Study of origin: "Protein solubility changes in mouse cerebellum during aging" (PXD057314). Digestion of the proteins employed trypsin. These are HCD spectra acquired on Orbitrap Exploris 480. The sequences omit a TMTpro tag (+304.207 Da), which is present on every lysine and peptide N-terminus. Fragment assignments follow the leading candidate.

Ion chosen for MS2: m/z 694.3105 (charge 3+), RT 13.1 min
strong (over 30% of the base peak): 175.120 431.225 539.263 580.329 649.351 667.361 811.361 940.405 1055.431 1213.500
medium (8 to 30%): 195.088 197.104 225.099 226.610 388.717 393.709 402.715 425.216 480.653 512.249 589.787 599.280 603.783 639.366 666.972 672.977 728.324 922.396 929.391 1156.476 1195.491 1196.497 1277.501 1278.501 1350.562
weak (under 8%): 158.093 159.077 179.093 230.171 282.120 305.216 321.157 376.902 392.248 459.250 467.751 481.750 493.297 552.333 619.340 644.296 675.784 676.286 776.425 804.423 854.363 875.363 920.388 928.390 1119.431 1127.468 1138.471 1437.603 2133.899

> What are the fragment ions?
175.120 y1, 425.216 y3, 512.249 y4, 599.280 y5, 728.324 y6, 875.363 y7, 1119.431 y9, 1277.501 y11, 392.248 b1, 493.297 b2, 580.329 b3, 667.361 b4, 804.423 b5, 402.715 b5(2+), 431.225 b6(2+), 481.750 b7(2+), 539.263 b8(2+), 603.783 b9(2+), 158.093 y1-NH3, 321.157 y2-NH3, 811.361 y7-CH4SO, 940.405 y8-CH4SO, 1055.431 y9-CH4SO, 1156.476 y10-CH4SO, 1213.500 y11-CH4SO, 1350.562 y12-CH4SO, 1437.603 y13-CH4SO, 649.351 b4-H2O, 393.709 b5-H2O(2+), 552.333 a3, 639.366 a4, 776.425 a5, 672.977 precursor-CH4SO(3+), 159.077 int GT, 195.088 int HG, 197.104 int SH-CO, 225.099 int SH, 282.120 int SHG, 305.216 tag ion, 1278.501 y11 isotope

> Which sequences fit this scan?
STSSHGTDEM[Oxidation]ESSSYR (confidence 0.99)

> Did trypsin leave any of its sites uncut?
Count: 0.

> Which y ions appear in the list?
y1, y3, y4, y5, y6, y7, y9 and y11.

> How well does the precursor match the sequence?
That is an error of +5.8 ppm, since the calculated m/z is 694.3065.